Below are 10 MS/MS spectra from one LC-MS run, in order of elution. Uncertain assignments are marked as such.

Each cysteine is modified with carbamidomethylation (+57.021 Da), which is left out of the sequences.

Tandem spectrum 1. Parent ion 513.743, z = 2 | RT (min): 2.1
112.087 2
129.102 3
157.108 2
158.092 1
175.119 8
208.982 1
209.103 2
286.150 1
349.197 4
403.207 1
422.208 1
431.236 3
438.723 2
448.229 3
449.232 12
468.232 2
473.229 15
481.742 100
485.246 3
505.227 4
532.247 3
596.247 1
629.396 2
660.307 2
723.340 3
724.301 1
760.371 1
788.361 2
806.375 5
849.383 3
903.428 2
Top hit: RM(ox)YEQQR
Match confidence: 90%
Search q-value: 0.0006
Organism: Homo sapiens
What each peak is:
- Imm-R-NH3, 112.087
- y1-H2O, 157.108
- y1-NH3, 158.092
- y1, 175.119
- y2-NH3, 286.150
- b3-CH4SO, 403.207
- y3, 431.236
- prec-CH4SO++, 481.742
- prec-NH3++, 505.227
- b4-CH4SO, 532.247
- b4, 596.247
- b5-CH4SO, 660.307
- y5, 723.340
- b5, 724.301
- b6-CH4SO, 788.361
- y6-CH4SO, 806.375

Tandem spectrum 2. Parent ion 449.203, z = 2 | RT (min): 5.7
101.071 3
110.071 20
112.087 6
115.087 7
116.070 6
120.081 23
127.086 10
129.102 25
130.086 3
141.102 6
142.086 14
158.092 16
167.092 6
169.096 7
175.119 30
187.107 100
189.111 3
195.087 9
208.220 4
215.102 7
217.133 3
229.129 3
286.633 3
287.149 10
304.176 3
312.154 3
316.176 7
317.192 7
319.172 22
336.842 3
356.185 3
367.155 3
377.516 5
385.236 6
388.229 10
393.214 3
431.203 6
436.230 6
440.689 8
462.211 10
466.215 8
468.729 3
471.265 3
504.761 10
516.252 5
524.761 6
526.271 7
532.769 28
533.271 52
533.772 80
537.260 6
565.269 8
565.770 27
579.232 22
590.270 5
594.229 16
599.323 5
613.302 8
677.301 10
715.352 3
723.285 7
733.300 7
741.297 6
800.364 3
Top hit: FRCDSGR
Match confidence: 80%
What each peak is:
- Imm-R-NH3, 112.087
- Imm-F, 120.081
- y1-NH3, 158.092
- y1, 175.119
- b2-NH3, 287.149
- b2, 304.176
- y3, 319.172
- y6-NH3++, 367.155
- prec-NH3++, 440.689
- b4, 579.232
- y5, 594.229
- b6, 723.285
- y6-NH3, 733.300

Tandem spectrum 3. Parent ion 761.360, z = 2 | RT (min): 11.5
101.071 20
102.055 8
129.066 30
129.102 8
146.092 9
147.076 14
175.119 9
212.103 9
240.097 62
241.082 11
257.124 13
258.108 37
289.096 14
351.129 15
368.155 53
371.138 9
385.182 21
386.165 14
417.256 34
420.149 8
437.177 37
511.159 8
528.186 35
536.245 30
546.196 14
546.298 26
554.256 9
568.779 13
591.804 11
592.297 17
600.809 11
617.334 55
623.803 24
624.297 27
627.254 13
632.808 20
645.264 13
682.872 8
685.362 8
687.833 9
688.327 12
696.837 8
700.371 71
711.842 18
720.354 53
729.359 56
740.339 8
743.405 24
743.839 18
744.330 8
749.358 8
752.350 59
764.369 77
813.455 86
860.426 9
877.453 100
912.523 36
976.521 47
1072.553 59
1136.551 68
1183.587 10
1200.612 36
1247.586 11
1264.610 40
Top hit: EQQCVIM(ox)AENRK
Match confidence: 99%
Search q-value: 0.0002
What each peak is:
- Imm-Q, 101.071
- a1, 102.055
- y1-H2O, 129.102
- b2-H2O, 240.097
- b2-NH3, 241.082
- int(QQ), 257.124
- b2, 258.108
- int(QC), 289.096
- b3-H2O, 368.155
- b3, 386.165
- y3, 417.256
- b4-H2O, 528.186
- b4, 546.196
- y4, 546.298
- y9++, 568.779
- y10-CH4SO++, 600.809
- y5, 617.334
- y10-H2O++, 623.803
- y10-NH3++, 624.297
- b5-H2O, 627.254
- y10++, 632.808
- b5, 645.264
- y11-H2O++, 687.833
- y11-NH3++, 688.327
- y11++, 696.837
- y6-CH4SO, 700.371
- prec-CH4SO++, 729.359
- b6-H2O, 740.339
- prec-H2O++, 752.350
- y6, 764.369
- y7-CH4SO, 813.455
- y7-NH3, 860.426
- y7, 877.453
- y8-CH4SO, 912.523
- y8, 976.521
- y9-CH4SO, 1072.553
- y9, 1136.551
- y10-CH4SO, 1200.612
- y10-NH3, 1247.586
- y10, 1264.610

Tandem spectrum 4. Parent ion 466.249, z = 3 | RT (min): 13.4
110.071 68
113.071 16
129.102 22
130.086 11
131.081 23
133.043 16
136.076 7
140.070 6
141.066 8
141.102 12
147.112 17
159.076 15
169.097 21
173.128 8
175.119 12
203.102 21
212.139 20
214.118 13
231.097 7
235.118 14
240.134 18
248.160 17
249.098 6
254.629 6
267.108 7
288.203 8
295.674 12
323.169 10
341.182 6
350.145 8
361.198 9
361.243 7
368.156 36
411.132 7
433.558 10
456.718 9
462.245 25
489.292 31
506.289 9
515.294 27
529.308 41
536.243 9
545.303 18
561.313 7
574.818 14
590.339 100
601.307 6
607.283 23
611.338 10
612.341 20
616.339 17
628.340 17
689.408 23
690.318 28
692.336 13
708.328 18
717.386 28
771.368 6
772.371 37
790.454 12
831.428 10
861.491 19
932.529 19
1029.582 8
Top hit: TEHPAATVTWRK
Match confidence: 99%
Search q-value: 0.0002
Organism: Homo sapiens
What each peak is:
- Imm-H, 110.071
- y1-H2O, 129.102
- y1-NH3, 130.086
- int(PA-CO), 141.102
- y1, 147.112
- int(PA), 169.097
- a2, 203.102
- b2, 231.097
- int(HP), 235.118
- int(PAA), 240.134
- int(EH-H2O), 249.098
- int(EH), 267.108
- y4++, 295.674
- int(PAAT), 341.182
- b3-H2O, 350.145
- b3, 368.156
- y3, 489.292
- y9-H2O++, 506.289
- y9++, 515.294
- b5, 536.243
- y10-H2O++, 574.818
- y4, 590.339
- b6, 607.283
- y5, 689.408
- b7-H2O, 690.318
- b7, 708.328
- y6, 790.454
- y7, 861.491
- y8, 932.529
- y9, 1029.582

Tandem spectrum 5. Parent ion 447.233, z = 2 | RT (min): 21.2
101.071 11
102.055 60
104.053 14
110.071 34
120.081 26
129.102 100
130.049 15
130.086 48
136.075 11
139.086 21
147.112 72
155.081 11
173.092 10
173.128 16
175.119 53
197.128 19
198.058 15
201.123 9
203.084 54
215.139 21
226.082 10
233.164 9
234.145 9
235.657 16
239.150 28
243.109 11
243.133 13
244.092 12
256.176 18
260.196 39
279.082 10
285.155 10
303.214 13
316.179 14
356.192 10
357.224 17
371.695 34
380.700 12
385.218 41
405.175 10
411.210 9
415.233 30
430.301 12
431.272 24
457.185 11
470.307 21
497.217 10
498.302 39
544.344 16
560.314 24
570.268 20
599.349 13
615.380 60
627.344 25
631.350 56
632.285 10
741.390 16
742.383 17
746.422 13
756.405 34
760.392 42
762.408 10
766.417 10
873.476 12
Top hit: M(ox)MANGILK
Match confidence: 90%
Other possibilities: MM(ox)ANGILK 10%
The doubt is over which residue is modified.
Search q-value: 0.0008
Organism: Homo sapiens
What each peak is (first sequence):
- Imm-M, 104.053
- y1-H2O, 129.102
- y1-NH3, 130.086
- y1, 147.112
- y2, 260.196
- b2, 279.082
- prec-CH4SO++, 415.233
- y4, 430.301
- b5-CH4SO, 457.185
- y5, 544.344
- b6-CH4SO, 570.268
- y6, 615.380
- y7, 746.422

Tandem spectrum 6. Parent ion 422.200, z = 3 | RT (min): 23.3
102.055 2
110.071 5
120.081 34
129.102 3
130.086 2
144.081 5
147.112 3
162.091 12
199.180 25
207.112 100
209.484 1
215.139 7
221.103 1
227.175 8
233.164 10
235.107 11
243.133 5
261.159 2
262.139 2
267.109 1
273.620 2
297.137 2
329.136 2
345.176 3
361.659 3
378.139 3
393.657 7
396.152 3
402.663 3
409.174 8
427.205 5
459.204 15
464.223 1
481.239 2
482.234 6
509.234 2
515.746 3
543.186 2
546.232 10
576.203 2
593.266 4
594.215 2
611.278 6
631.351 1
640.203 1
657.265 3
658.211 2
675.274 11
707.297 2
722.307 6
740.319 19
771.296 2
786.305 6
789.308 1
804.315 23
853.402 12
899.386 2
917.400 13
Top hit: SFILEEHM(ox)DK
Match confidence: 99%
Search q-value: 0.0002
Organism: Homo sapiens
What each peak is:
- Imm-E, 102.055
- Imm-H, 110.071
- Imm-F, 120.081
- y1-H2O, 129.102
- y1-NH3, 130.086
- y1, 147.112
- int(IL-CO), 199.180
- a2, 207.112
- int(LE-CO), 215.139
- int(IL), 227.175
- int(FI-CO), 233.164
- b2, 235.107
- int(LE), 243.133
- int(FI), 261.159
- y2, 262.139
- int(EH), 267.109
- y4++, 273.620
- y5-H2O++, 329.136
- y3-CH4SO, 345.176
- int(EEH-H2O), 378.139
- y6-H2O++, 393.657
- int(EEH), 396.152
- y6++, 402.663
- y3, 409.174
- y7-CH4SO++, 427.205
- y7++, 459.204
- y4-CH4SO, 482.234
- int(LEEH), 509.234
- y8++, 515.746
- int(EEHM(ox)), 543.186
- y4, 546.232
- y5-CH4SO, 611.278
- y5-H2O, 657.265
- y5, 675.274
- y6-CH4SO, 740.319
- y6-H2O, 786.305
- y6, 804.315
- y7-CH4SO, 853.402
- y7-H2O, 899.386
- y7, 917.400

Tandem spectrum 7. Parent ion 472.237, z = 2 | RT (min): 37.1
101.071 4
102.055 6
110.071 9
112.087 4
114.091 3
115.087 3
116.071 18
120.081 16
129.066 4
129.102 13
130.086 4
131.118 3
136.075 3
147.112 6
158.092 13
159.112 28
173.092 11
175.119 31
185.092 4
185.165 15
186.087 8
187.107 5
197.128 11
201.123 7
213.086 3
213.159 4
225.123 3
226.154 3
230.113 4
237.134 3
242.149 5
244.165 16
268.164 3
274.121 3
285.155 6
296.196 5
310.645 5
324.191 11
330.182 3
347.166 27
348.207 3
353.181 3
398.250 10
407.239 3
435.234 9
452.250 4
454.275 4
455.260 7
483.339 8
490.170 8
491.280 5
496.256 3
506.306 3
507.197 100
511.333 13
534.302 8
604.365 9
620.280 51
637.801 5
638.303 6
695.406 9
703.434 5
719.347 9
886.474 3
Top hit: (pyro)-QIVICGDR
Match confidence: 99%
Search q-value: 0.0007
Organism: Homo sapiens
What each peak is:
- Imm-Q, 101.071
- Imm-R-NH3, 112.087
- y1-NH3, 158.092
- y1, 175.119
- int(IV-CO), 185.165
- a2, 197.128
- int(IV), 213.159
- b2, 225.123
- int(IC), 274.121
- a3, 296.196
- y5++, 310.645
- b3, 324.191
- y3, 347.166
- y4-NH3, 490.170
- y4, 507.197
- y5, 620.280
- y6, 719.347

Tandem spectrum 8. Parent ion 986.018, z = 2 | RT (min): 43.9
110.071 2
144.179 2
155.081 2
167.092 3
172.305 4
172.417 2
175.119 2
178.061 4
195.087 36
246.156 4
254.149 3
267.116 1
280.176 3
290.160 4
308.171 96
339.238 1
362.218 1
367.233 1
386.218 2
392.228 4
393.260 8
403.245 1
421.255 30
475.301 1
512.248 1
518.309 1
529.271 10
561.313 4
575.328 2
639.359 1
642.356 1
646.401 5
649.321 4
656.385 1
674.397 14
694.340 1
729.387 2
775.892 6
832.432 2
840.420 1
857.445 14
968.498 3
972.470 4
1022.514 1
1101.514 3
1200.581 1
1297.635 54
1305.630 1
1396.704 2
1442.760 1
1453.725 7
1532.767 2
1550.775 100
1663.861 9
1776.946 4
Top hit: GHLLPGVPVEDQSLPGEAR
Match confidence: 99%
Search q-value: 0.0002
Organism: Homo sapiens
What each peak is:
- Imm-H, 110.071
- int(PG), 155.081
- a2, 167.092
- y1, 175.119
- b2, 195.087
- y2, 246.156
- int(PGV), 254.149
- a3, 280.176
- b3-H2O, 290.160
- b3, 308.171
- int(LPGV), 367.233
- a4, 393.260
- b4-H2O, 403.245
- b4, 421.255
- y5-NH3, 512.248
- b5, 518.309
- y5, 529.271
- b6, 575.328
- y6, 642.356
- a7, 646.401
- y12++, 649.321
- b7-H2O, 656.385
- b7, 674.397
- y7, 729.387
- y15++, 775.892
- y16++, 832.432
- y8-NH3, 840.420
- y8, 857.445
- y9, 972.470
- y10, 1101.514
- y11, 1200.581
- y12, 1297.635
- y13, 1396.704
- b14, 1442.760
- y14, 1453.725
- y15-H2O, 1532.767
- y15, 1550.775
- y16, 1663.861
- y17, 1776.946

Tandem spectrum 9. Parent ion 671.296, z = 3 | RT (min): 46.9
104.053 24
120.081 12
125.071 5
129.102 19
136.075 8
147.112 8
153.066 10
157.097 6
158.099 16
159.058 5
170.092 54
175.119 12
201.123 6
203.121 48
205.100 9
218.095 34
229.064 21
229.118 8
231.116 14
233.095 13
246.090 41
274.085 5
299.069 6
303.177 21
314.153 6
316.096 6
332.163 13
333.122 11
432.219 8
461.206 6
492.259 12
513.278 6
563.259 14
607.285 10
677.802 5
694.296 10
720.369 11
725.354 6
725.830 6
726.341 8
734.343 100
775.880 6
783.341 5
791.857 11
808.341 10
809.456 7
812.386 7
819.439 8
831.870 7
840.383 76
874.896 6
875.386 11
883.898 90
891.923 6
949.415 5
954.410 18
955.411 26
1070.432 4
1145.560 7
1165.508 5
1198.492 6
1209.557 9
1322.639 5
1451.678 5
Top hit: NMSPDLRQDFNMMEQR
Match confidence: 99%
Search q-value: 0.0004
Organism: Homo sapiens
What each peak is:
- Imm-M, 104.053
- Imm-F, 120.081
- y1, 175.119
- int(DL-CO), 201.123
- a2, 218.095
- b2-NH3, 229.064
- int(DL), 229.118
- b2, 246.090
- y2, 303.177
- b3-NH3, 316.096
- b3, 333.122
- y3, 432.219
- int(DLRQ), 513.278
- y4, 563.259
- y10++, 677.802
- y5, 694.296
- int(PDLRQD), 725.354
- y11-NH3++, 725.830
- y11++, 734.343
- y12-NH3++, 783.341
- y12++, 791.857
- y6, 808.341
- y13-NH3++, 831.870
- y13++, 840.383
- y14-H2O++, 874.896
- y14-NH3++, 875.386
- y14++, 883.898
- y15++, 949.415
- y7, 955.411
- y8, 1070.432
- y9, 1198.492

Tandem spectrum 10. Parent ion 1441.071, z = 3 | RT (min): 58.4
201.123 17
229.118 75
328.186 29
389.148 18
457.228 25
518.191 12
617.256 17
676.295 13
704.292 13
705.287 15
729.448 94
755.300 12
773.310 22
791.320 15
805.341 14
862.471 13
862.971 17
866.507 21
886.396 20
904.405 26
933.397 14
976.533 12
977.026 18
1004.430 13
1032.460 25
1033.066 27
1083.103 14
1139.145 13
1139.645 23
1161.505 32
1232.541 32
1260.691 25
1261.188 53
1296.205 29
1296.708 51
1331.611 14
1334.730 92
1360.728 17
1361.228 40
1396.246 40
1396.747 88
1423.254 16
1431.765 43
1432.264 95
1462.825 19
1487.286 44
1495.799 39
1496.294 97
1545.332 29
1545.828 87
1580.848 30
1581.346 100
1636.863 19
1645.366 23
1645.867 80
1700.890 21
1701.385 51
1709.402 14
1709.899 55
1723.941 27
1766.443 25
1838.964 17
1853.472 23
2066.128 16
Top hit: VEVECSSLQEAVQAAEAGADLVLLDNFKPEELHPTATVLK
Match confidence: 99%
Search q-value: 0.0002
Organism: Homo sapiens
What each peak is:
- a2, 201.123
- b2, 229.118
- b3, 328.186
- int(VEC), 389.148
- b4, 457.228
- int(EVEC), 518.191
- b5, 617.256
- a6, 676.295
- b6, 704.292
- y7, 729.448
- b7-H2O, 773.310
- b7, 791.320
- y15++, 862.471
- y15++ M+1, 862.971
- y8, 866.507
- b8-H2O, 886.396
- b8, 904.405
- y17++, 976.533
- y17++ M+1, 977.026
- b9, 1032.460
- y18++, 1033.066
- y20++, 1139.145
- y20++ M+1, 1139.645
- b10, 1161.505
- b11, 1232.541
- y23++, 1260.691
- y23++ M+1, 1261.188
- y24++, 1296.205
- y24++ M+1, 1296.708
- b12, 1331.611
- y12, 1334.730
- y25++, 1360.728
- y25++ M+1, 1361.228
- y26++, 1396.246
- y26++ M+1, 1396.747
- y27-NH3++, 1423.254
- y27++, 1431.765
- y27++ M+1, 1432.264
- y13, 1462.825
- y28-NH3++, 1487.286
- y28++, 1495.799
- y28++ M+1, 1496.294
- y29++, 1545.332
- y29++ M+1, 1545.828
- y30++, 1580.848
- y30++ M+1, 1581.346
- y31-NH3++, 1636.863
- y31++, 1645.366
- y31++ M+1, 1645.867
- y32-NH3++, 1700.890
- y32-NH3++ M+1, 1701.385
- y32++, 1709.402
- y15, 1723.941
- y16, 1838.964

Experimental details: The sample was prepared from Homo sapiens. Conditions of this sample: material: right atrium biopsy; clinical group: mitral valve regurgitation; fraction: 11. Proteins were subjected to digestion with trypsin. The instrument in this experiment was Q Exactive; ions were fragmented by HCD.